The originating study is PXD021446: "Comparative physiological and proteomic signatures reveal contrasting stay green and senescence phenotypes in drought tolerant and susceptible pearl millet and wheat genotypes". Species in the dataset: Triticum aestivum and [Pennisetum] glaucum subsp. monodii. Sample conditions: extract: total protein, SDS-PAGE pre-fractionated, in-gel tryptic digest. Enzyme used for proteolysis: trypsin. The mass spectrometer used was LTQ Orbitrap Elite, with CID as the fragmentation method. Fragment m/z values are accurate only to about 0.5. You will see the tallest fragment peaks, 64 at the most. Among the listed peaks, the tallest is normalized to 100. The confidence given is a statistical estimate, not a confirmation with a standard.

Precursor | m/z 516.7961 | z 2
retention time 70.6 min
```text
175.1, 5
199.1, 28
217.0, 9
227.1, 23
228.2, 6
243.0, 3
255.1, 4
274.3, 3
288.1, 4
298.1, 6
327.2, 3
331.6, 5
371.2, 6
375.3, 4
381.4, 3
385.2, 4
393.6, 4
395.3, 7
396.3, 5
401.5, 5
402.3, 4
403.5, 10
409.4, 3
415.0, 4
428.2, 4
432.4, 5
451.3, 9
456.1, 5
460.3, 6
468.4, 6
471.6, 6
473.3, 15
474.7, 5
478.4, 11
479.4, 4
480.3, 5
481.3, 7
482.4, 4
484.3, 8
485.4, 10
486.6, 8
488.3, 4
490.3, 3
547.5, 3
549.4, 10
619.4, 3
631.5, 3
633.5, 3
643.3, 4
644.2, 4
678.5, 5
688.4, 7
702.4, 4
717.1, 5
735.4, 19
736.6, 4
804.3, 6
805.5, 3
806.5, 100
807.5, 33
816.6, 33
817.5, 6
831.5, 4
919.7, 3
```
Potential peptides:
- IIAGEAFGVR	0.99
Modifications: none; Elemental formula: C47H77N13O13; Share of listed intensity explained: 50%; Order taken from the database: none
Fragment assignments:
m/z 175.1: y1
m/z 199.1: a2
m/z 227.1: b2
m/z 274.3: y2
m/z 298.1: b3
m/z 327.2: a4
m/z 451.3: y9-H2O++
m/z 478.4: y4
m/z 479.4: y4 isotope
m/z 484.3: b5
m/z 549.4: y5
m/z 678.5: y6
m/z 702.4: b7
m/z 735.4: y7
m/z 736.6: y7 isotope
m/z 806.5: y8
m/z 807.5: y8 isotope